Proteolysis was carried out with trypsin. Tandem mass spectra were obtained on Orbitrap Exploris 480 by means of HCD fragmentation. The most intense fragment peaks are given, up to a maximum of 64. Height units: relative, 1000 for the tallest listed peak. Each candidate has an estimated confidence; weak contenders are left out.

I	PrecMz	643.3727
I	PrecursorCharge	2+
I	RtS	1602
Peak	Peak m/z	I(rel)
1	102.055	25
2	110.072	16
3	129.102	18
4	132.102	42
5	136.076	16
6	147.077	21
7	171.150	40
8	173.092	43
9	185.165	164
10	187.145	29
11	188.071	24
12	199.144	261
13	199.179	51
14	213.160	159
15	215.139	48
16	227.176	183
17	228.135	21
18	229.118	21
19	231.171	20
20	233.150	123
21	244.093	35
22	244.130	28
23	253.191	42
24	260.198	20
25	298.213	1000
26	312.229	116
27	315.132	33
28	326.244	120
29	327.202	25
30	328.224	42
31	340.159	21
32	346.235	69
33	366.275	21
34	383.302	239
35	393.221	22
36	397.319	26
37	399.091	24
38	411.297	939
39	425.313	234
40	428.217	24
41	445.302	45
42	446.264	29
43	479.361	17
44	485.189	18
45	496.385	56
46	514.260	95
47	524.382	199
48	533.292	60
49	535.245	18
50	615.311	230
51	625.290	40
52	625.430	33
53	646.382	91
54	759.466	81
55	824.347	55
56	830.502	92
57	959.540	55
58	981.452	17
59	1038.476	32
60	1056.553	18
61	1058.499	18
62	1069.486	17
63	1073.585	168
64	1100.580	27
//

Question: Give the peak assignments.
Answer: 102.055 is E immonium, 129.102 is y1-H2O+, 185.165 is a2+, 213.160 is b2+, 260.198 is y2+, 327.202 is b3+, 446.264 is y4+, 533.292 is y5+, 646.382 is y6+, 759.466 is y7+, 830.502 is y8+, 959.540 is y9+, 1056.553 is y10-NH3+, 1073.585 is y10+

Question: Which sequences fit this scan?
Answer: VLNEAILSGELK
Reliability: near certain

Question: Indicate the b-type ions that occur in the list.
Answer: b2 and b3.